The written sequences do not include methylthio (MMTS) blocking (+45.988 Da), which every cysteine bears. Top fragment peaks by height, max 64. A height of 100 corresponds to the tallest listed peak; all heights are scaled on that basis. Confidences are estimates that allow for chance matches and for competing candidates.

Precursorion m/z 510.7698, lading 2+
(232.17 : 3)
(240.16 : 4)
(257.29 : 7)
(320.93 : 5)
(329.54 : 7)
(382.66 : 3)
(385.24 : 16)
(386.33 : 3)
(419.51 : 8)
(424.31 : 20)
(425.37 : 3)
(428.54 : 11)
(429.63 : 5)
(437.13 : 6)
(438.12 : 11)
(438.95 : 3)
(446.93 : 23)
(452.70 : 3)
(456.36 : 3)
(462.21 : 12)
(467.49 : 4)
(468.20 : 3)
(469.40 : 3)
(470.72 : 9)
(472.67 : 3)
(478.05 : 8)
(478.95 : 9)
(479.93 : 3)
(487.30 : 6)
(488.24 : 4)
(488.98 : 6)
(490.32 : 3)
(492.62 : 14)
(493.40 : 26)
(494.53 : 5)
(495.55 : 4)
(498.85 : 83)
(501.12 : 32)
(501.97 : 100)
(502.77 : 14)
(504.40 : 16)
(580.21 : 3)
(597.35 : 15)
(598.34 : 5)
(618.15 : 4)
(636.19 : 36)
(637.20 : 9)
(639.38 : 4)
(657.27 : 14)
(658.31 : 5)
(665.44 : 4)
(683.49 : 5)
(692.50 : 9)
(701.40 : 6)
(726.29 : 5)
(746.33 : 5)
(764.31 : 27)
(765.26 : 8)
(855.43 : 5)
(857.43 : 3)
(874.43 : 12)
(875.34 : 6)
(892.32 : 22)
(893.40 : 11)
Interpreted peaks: 501.97 [precursor-H2O²⁺], 636.19 [y5], 764.31 [y6], 446.93 [y7²⁺], 892.32 [y7], 424.31 [y3], 385.24 [b3], 597.35 [b5], 874.43 [b7], 893.40 [y7+i], 637.20 [y5+i], 765.26 [y6+i], 598.34 [b5+i], 240.16 [b2-NH3], 618.15 [y5-H2O], 382.66 [y6²⁺], 425.37 [y3+i], 386.33 [b3+i], 857.43 [b7-NH3]
Proposed peptide: KKKPDCQK
ID confidence: 99%
Modified residues: only the fixed ones
Calculated monoisotopic mass: 1019.5256 Da
Intensity explained: 44%
Protein: Papilin (BEMITA_LOCUS2594, A0A9P0A3D7)
Position in protein: 814-821
Species: Bemisia tabaci
Precursor neutral mass: 1019.525 Da
Residues the ladder does not order: P4-D5, C6-Q7

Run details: The material is from Bemisia tabaci. Conditions of this sample: material: whole adult insects; medium: cotton seedlings. The digestion used trypsin. Data acquired on LTQ Orbitrap Velos. Fragments were measured at unit resolution, so match them within 0.5 m/z.